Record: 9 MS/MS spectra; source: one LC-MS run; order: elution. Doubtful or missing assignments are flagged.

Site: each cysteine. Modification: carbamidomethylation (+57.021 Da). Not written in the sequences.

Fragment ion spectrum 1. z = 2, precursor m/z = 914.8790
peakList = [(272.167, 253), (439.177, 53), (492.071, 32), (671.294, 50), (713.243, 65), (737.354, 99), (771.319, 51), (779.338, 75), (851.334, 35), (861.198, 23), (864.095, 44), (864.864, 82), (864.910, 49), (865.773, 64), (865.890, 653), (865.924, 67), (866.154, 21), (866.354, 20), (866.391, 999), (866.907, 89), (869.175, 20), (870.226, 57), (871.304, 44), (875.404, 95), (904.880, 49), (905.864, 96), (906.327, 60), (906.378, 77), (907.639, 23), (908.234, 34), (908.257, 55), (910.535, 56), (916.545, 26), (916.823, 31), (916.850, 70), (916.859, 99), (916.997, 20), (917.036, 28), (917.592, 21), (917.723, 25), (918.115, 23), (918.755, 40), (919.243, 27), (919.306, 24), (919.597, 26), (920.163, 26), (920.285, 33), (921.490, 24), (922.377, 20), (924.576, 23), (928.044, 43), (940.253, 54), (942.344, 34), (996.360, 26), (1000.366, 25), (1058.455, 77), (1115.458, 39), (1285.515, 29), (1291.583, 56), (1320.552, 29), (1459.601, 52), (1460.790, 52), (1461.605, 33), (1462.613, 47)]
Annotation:
m/z 272.167: y2 +PR
m/z 439.177: y3 +S[+79.9663]
m/z 771.319: y7
m/z 1285.515: y11
m/z 1058.455: b8
m/z 1115.458: b9 +G
m/z 1459.601: b13-H3PO4
m/z 865.890: parent-H3PO4++
m/z 905.864: parent-H2O++
m/z 906.378: parent-NH3++
Sequence: REEEEQQEGGFAS[+79.9663]PR - 90%

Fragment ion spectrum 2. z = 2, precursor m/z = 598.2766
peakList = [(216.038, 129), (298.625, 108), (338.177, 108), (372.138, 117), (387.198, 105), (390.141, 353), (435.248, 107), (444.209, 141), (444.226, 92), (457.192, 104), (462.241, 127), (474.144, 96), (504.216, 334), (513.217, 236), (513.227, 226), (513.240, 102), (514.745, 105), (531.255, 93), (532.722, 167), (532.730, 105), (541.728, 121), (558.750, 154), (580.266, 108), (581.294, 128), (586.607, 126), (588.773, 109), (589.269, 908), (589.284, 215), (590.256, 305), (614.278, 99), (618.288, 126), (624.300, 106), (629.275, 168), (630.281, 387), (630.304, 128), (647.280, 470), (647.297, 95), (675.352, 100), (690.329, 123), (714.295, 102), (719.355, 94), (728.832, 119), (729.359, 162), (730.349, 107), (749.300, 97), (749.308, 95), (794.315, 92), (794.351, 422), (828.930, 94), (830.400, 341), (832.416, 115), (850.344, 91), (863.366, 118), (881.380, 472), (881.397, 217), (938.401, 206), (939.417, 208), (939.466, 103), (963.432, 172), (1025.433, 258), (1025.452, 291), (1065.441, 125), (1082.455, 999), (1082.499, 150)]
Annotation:
m/z 390.141: y2 +Y[+79.9663]K
m/z 590.256: y4 +TV
m/z 647.280: y5 +G
m/z 794.351: y6 +F
m/z 881.380: y7 +S
m/z 938.401: y8 +G
m/z 1025.433: y9 +S
m/z 513.217: y9++
m/z 1082.455: y10 +G
m/z 541.728: y10++
m/z 629.275: y5-H2O
m/z 863.366: y7-H2O
m/z 504.216: y9-H2O++
m/z 1065.441: y10-NH3
m/z 532.730: y10-H2O++
m/z 531.255: b6-H2O
m/z 589.269: parent-H2O++
Sequence: IGSGSFGTVY[+79.9663]K - 99%

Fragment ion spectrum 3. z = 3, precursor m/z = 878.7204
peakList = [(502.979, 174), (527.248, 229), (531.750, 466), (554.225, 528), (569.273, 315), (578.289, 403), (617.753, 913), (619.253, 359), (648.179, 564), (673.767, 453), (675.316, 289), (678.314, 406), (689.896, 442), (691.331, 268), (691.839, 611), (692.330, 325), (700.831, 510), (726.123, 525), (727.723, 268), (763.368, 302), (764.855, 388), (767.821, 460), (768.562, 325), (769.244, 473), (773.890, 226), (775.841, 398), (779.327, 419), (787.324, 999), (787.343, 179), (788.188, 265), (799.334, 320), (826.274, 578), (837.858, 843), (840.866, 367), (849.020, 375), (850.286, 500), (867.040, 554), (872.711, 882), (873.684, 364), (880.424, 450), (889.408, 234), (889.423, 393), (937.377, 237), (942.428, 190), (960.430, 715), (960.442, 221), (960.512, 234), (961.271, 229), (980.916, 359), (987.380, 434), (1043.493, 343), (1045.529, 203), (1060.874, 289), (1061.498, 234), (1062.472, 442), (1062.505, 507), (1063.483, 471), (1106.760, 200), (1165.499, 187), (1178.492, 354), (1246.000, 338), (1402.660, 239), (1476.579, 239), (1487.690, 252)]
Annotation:
m/z 691.331: y6
m/z 617.753: y10++
m/z 1476.579: y12 +NQ
m/z 787.324: y13++ +P
m/z 837.858: y14++ +T
m/z 980.916: y17++ +SQA
m/z 527.248: b5
m/z 889.408: b8 +FSQ
m/z 960.442: b9 +A
m/z 1061.498: b10 +T
m/z 987.380: y8-H2O
m/z 942.428: b9-H2O
m/z 1043.493: b10-H2O
m/z 872.711: parent-H2O+++
Sequence: LPNSDFSQATPNQQTY[+79.9663]ANSEVDK - 80% / LPNSDFSQATPNQQT[+79.9663]YANSEVDK - 10%
The doubt is over which residue is modified.

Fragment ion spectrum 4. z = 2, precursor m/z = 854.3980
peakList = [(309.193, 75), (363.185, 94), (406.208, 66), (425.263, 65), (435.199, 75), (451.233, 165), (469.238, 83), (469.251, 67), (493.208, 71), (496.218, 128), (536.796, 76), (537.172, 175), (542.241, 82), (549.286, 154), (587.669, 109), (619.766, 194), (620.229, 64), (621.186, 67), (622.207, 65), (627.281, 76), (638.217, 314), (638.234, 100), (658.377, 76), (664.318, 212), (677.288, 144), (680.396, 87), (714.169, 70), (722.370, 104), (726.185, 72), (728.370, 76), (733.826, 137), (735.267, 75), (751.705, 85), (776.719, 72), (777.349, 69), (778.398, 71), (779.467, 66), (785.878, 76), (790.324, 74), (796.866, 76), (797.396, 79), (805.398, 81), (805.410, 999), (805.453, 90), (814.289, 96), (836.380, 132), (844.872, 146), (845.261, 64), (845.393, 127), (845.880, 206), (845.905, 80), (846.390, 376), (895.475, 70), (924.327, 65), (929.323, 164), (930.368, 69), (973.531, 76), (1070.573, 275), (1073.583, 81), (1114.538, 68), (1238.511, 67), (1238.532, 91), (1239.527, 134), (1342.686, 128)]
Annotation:
m/z 363.185: y3 +SEK
m/z 549.286: y5 +SV
m/z 664.318: y6 +D
m/z 973.531: y9 +PVI
m/z 1070.573: y10 +P
m/z 1342.686: y13 +GNT
m/z 722.370: y14++ +T
m/z 537.172: b5
m/z 638.217: b6 +T
m/z 735.267: b7 +P
m/z 621.186: b6-NH3
m/z 805.410: parent-H3PO4++
m/z 845.393: parent-H2O++
m/z 845.880: parent-NH3++
Sequence: S[+79.9663]PTGNTPPVIDSVSEK - 98%

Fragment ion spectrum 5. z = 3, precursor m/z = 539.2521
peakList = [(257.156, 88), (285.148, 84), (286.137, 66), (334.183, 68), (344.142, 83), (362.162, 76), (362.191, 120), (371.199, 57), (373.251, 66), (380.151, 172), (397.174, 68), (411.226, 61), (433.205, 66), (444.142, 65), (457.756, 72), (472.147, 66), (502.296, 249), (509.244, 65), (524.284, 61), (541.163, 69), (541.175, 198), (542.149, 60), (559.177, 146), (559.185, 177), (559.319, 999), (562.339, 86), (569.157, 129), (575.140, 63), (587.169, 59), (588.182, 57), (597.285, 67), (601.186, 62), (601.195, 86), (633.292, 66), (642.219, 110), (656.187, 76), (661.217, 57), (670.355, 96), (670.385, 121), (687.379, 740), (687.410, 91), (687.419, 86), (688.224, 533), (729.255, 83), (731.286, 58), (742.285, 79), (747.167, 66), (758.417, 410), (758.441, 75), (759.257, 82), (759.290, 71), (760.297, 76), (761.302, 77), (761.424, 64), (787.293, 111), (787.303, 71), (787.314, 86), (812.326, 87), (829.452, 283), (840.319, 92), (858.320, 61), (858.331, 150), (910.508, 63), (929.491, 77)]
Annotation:
m/z 373.251: y3 +VVR
m/z 502.296: y4 +E
m/z 559.319: y5 +G
m/z 687.379: y6 +Q
m/z 758.417: y7 +A
m/z 829.452: y8 +A
m/z 559.177: b4
m/z 688.224: b5 +E
m/z 787.293: b6 +V
m/z 858.331: b7 +A
m/z 670.355: y6-NH3
m/z 371.199: y7-NH3++
m/z 910.508: y9-H2O
m/z 541.175: b4-H2O
m/z 840.319: b7-H2O
m/z 286.137: int. GEV
m/z 472.147: int. LY[+79.9663]D
m/z 601.195: int. LY[+79.9663]DE
Sequence: SLY[+79.9663]DEVAAQGEVVR - 98%

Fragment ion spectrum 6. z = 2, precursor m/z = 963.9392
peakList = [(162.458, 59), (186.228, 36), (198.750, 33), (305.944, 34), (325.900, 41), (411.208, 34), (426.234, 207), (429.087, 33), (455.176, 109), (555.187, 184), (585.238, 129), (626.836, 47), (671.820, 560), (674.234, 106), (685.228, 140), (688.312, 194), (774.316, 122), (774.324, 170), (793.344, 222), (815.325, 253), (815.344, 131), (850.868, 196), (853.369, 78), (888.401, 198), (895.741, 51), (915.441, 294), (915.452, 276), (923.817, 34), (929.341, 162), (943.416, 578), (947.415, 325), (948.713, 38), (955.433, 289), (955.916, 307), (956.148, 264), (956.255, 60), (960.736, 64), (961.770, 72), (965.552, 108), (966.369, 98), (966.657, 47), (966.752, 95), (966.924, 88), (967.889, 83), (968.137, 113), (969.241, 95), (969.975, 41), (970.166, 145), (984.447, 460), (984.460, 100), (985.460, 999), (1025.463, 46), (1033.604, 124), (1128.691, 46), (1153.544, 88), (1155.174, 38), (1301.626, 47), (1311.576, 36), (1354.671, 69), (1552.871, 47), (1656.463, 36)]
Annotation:
m/z 774.316: y5
m/z 984.460: y7 +PL
m/z 671.820: y10++ +TEK
m/z 793.344: y11++ +Y[+79.9663]
m/z 850.868: y12++ +D
m/z 585.238: b4
m/z 815.325: b6 +TE
m/z 943.416: b7 +K
m/z 1153.544: b9 +PL
m/z 955.433: parent-NH3++
Sequence: LLDY[+79.9663]TEKPLY[+79.9663]ENLR - 90%

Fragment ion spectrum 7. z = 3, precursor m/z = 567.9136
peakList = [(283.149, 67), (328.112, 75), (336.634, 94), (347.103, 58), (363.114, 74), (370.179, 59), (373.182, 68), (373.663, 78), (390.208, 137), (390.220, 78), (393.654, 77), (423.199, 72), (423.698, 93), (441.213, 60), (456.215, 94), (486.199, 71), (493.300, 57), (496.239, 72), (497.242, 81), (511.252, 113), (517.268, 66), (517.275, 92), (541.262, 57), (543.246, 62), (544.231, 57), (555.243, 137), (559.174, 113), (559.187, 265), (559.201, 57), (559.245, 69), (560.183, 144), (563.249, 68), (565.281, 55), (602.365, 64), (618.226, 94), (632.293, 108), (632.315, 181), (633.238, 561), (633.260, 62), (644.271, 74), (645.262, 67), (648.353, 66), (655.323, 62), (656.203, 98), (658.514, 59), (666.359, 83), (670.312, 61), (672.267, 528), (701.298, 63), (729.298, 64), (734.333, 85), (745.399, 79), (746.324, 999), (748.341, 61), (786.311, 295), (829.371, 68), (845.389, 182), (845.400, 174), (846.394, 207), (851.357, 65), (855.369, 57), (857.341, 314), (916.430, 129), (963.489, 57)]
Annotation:
m/z 390.208: y3 +TNR
m/z 633.238: y4 +Y[+79.9663]
m/z 746.324: y5 +L
m/z 373.663: y5++
m/z 845.389: y6 +V
m/z 423.199: y6++
m/z 916.430: y7 +A
m/z 347.103: b3 +CAD
m/z 559.187: b5 +PD
m/z 672.267: b6 +L
m/z 786.311: b7 +N
m/z 857.341: b8 +A
m/z 373.182: y3-NH3
m/z 729.298: y5-NH3
m/z 644.271: a6
m/z 328.112: int. DPD
m/z 511.252: int. PDLNA
Sequence: CADPDLNAVLY[+79.9663]TNR - 99%

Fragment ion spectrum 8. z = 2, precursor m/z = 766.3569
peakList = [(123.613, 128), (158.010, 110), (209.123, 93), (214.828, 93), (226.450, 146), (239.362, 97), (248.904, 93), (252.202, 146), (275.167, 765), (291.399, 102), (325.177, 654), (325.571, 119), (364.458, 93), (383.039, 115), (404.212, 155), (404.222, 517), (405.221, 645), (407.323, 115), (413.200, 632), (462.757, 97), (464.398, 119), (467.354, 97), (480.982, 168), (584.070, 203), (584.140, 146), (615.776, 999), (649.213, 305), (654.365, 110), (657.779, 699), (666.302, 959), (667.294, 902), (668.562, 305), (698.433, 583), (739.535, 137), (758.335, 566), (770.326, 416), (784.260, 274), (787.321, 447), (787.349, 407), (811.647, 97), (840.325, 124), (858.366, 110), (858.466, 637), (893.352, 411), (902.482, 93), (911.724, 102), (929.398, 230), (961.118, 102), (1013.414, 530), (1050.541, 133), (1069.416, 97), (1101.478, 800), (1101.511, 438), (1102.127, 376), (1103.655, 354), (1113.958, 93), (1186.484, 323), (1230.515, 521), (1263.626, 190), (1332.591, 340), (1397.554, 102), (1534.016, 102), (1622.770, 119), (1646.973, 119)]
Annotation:
m/z 275.167: y2 +QK
m/z 404.212: y3 +E
m/z 858.466: y7
m/z 1101.511: y8 +Y[+79.9663]
m/z 615.776: y9++ +E
m/z 666.302: y10++ +T
m/z 787.321: b6
m/z 657.779: y10-NH3++
m/z 413.200: b4-H2O
Sequence: SLTEY[+79.9663]LQNVEQK - 99%

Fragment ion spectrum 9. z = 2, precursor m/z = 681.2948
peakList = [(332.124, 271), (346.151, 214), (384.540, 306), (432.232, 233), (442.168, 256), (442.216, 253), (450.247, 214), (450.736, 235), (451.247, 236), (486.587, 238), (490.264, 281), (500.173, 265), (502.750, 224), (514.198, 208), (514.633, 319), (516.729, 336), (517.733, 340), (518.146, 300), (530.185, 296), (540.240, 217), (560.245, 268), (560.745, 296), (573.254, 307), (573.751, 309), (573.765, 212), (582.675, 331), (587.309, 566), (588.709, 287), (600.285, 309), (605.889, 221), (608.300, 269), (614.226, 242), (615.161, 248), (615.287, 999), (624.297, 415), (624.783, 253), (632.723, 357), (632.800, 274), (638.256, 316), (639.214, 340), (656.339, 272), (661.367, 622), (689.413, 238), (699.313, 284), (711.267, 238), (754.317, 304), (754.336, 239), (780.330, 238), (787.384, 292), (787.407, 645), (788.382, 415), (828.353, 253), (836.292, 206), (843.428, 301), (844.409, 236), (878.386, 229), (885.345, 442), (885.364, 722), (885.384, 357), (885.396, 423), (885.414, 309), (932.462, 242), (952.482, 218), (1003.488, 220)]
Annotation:
m/z 490.264: y4
m/z 587.309: y5 +P
m/z 754.317: y6 +S[+79.9663]
m/z 885.345: y7 +M
m/z 573.254: y9++ +FL
m/z 656.339: y6-H3PO4
m/z 787.384: y7-H3PO4
m/z 450.736: y8-H3PO4++
m/z 573.751: y9++ 13C
Sequence: ESFLMS[+79.9663]PESVR - 90%

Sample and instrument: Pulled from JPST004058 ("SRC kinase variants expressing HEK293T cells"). The sample was sourced from Homo sapiens. Recorded for this sample: strain: HEK293T; material: cell lysate; extract: TiO2 phosphopeptide enrichment. The enzyme used for digestion was trypsin.